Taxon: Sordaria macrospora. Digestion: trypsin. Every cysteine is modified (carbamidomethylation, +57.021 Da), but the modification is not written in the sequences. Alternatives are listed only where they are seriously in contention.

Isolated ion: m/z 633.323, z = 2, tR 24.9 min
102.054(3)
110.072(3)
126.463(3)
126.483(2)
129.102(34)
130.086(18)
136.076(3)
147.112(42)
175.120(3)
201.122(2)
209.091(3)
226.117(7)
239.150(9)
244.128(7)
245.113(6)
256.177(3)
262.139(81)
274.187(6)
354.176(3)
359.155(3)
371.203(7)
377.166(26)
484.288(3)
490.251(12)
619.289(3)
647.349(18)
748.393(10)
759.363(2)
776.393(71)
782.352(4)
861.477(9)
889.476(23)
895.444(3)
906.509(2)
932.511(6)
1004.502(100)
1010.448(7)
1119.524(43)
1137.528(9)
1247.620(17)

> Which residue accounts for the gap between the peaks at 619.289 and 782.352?
The distance between the peaks is 163.063, which fits the residue mass of tyrosine (Y), 163.063.

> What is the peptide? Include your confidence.
VRDLYEIDDK (prob. 0.99)

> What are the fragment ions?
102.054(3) Imm-E
110.072(3) ?
126.463(3) ?
126.483(2) ?
129.102(34) y1-H2O
130.086(18) y1-NH3
136.076(3) Imm-Y
147.112(42) y1
175.120(3) ?
201.122(2) ?
209.091(3) ?
226.117(7) ?
239.150(9) b2-NH3
244.128(7) y2-H2O
245.113(6) y2-NH3
256.177(3) b2
262.139(81) y2
274.187(6) ?
354.176(3) b3-NH3
359.155(3) y3-H2O
371.203(7) b3
377.166(26) y3
484.288(3) b4
490.251(12) y4
619.289(3) y5
647.349(18) b5
748.393(10) a6
759.363(2) b6-NH3
776.393(71) b6
782.352(4) y6
861.477(9) a7
889.476(23) b7
895.444(3) y7
906.509(2) ?
932.511(6) ?
1004.502(100) b8
1010.448(7) ?
1119.524(43) b9
1137.528(9) ?
1247.620(17) ?